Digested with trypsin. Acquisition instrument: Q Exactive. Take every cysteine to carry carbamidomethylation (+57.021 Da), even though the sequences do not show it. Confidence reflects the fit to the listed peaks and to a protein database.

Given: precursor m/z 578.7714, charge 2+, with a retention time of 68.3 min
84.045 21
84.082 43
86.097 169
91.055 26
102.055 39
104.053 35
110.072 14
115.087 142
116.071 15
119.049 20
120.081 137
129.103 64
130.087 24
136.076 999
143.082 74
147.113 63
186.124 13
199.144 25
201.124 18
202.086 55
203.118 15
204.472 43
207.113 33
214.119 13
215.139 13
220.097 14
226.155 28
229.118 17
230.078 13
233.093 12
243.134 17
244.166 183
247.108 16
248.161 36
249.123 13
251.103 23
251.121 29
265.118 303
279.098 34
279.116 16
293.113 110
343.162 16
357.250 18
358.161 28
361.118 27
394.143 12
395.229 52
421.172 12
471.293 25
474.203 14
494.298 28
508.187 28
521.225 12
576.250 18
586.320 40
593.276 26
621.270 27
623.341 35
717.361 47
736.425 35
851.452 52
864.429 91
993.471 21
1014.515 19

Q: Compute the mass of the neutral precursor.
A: Multiplying (m/z − 1.00728) by 2 gives a neutral mass of 1155.528 Da.

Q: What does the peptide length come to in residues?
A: Residue count: 9.

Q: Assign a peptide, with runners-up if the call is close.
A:
* YEFMDNLPK	99%

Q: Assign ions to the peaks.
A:
m/z 84.05: imm. E-H2O
m/z 84.08: imm. K-NH3
m/z 86.10: imm. L/I
m/z 102.06: imm. E
m/z 104.05: imm. M
m/z 120.08: imm. F
m/z 129.10: y1-H2O
m/z 130.09: y1-NH3
m/z 136.08: imm. Y
m/z 147.11: y1
m/z 226.16: y2-H2O
m/z 230.08: internal DN
m/z 244.17: y2
m/z 251.12: internal FM-CO
m/z 265.12: a2
m/z 279.12: internal FM
m/z 293.11: b2
m/z 343.16: internal DNL
m/z 357.25: y3
m/z 361.12: internal MDN
m/z 394.14: internal FMD
m/z 471.29: y4
m/z 474.20: internal MDNL
m/z 508.19: internal FMDN
m/z 586.32: y5
m/z 717.36: y6
m/z 864.43: y7
m/z 993.47: y8
Likely co-fragmented peptide: AAYDIEVFTK, 2+, precursor 578.80. Ions: b2 143.08, y2 248.16, y3 395.23, b4 421.17, y4 494.30, y5 623.34, y6 736.43, y7 851.45, y8 1014.52